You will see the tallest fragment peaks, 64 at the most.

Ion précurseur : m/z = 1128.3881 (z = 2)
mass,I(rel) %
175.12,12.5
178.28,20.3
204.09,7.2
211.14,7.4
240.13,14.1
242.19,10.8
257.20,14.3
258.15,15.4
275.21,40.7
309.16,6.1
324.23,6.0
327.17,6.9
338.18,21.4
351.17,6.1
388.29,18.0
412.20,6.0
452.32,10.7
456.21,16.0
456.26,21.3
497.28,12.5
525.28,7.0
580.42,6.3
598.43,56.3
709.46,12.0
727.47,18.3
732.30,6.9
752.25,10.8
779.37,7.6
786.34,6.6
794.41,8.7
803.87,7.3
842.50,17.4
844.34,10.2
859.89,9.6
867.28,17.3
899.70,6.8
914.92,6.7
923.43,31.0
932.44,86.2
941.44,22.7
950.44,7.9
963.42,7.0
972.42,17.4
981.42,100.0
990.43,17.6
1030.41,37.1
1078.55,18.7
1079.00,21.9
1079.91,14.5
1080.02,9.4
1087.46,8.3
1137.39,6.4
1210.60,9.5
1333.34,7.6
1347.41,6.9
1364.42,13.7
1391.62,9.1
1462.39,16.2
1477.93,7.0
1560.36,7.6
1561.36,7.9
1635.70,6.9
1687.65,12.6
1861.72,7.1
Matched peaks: 598.43: y5 | 275.21: y2 | 727.47: y6 | 388.29: y3 | 842.50: y7 | 867.28: b7-H3PO4 | 456.21: b4-H3PO4 | 258.15: b2 | 257.20: y2-H2O | 240.13: b2-H2O | 709.46: y6-H2O | 752.25: b6-H3PO4 | 452.32: int. PLIK | 1561.36: b12-H3PO4 M+1 | 1560.36: b12-H3PO4 | 327.17: b3-H3PO4 | 324.23: int. PLI
Ranking:
1. KES(ph)ES(ph)EDS(ph)S(ph)DDEPLIKK, 0.99
Modifications: phosphorylation on S3, phosphorylation on S5, phosphorylation on S8 and phosphorylation on S9
Chemical formula: C79H134N20O48P4
Calculated mass: 2254.7610 Da
Precursor error: +0.3 ppm
Bond coverage: 6 of 16
Precursor neutral mass: 2254.762 Da
Order taken from the database: K1-E2, S3-D10, P13-L14

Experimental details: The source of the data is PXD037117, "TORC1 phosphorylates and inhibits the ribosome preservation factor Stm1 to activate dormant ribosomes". Species in the dataset: Saccharomyces cerevisiae and Homo sapiens. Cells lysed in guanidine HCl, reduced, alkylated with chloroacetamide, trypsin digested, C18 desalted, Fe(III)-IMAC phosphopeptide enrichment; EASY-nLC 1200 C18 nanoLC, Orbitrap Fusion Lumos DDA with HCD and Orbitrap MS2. Recorded for this sample: extract: phosphopeptides (Fe(III)-IMAC enrichment). Instrument for these spectra: Orbitrap Fusion Lumos.